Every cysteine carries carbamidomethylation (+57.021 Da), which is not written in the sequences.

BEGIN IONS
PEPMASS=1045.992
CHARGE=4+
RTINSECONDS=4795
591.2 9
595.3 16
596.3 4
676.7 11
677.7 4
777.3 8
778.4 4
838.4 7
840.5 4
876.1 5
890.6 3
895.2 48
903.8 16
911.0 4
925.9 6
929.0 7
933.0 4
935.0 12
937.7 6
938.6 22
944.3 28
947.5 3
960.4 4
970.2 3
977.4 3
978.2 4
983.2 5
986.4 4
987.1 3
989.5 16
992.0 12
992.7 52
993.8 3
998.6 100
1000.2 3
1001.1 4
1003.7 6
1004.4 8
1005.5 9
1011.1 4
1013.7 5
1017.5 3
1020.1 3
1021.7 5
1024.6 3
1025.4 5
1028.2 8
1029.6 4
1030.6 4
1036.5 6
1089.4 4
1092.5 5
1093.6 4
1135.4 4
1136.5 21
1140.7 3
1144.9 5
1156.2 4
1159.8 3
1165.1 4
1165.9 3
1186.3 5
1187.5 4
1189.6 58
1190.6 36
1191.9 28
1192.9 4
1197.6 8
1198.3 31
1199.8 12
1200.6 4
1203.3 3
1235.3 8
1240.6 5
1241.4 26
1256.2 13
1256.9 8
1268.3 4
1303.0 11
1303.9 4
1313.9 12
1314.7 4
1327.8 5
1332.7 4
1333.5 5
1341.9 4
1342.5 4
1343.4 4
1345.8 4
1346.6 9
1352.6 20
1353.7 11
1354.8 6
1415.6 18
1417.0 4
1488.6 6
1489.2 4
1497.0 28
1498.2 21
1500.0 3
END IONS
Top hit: VYTM[+15.9949]GPPREELSSRSVSLTCMINGFYPSDISVEWEK (55%); else VYTMGPPREELSSRSVSLTCM[+15.9949]INGFYPSDISVEWEK (40%)
The fragments leave the site open.
Neutral mass: 4179.939 Da
Fragment annotation (top candidate): 591.2: y4, 595.3: y10++, 676.7: y11++, 777.3: y6, 778.4: y6 iso1, 895.2: b24+++, 903.8: b16++, 1005.5: y8, 1092.5: y9, 1093.6: y9 iso1, 1189.6: y10, 1190.6: y10 iso1, 1199.8: b21++, 1256.2: b22++, 1303.0: b34+++, 1352.6: y11, 1353.7: y11 iso1, 1415.6: b25++, 1497.0: b26++

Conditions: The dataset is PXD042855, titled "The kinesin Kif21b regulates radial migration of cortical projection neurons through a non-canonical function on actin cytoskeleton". Sample organism: Mus musculus. Sample conditions: material: brain cortex; time: embryonic day 18. enzyme=trypsin. Setup: Orbitrap Exploris 480, CID. Fragment tolerance: 0.5 m/z.